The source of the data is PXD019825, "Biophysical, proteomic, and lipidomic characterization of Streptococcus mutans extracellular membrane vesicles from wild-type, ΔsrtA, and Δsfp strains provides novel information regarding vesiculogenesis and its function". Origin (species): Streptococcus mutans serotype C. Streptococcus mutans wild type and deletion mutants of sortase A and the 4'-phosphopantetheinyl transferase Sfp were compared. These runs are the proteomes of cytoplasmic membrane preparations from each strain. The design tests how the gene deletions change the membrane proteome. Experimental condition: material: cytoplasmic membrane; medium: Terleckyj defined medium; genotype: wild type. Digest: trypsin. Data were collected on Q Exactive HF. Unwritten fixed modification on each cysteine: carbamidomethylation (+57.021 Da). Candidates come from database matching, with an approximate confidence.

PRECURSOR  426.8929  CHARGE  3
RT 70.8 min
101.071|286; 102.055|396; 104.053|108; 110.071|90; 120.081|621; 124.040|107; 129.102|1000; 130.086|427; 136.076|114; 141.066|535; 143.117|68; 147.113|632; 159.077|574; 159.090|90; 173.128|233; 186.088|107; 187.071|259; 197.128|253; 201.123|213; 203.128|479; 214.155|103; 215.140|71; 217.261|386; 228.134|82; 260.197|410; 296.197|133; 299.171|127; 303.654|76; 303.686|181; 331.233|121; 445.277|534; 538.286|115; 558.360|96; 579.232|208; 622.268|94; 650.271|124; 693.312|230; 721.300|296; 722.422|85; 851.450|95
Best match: GEQLEAAINALK and a sodium ion in place of a proton (+21.982 Da), position not fixed by the fragments [highly likely]
Protein match: Phosphoglycerate kinase (pgk, Q8DVV2); Organism: Streptococcus mutans
Fragment ions:
immonium Q: 101.071
immonium E: 102.055
y1-H2O+: 129.102
y1-NH3+: 130.086
y1+: 147.113
a2+: 159.077
b2+: 187.071
y2+: 260.197
internal AIN: 299.171
y3+: 331.233
y4+: 445.277
y10-NH3++: 538.286
y5+: 558.360
b5+: 579.232
b6+: 650.271
a7+: 693.312
b7+: 721.300
y8+: 851.450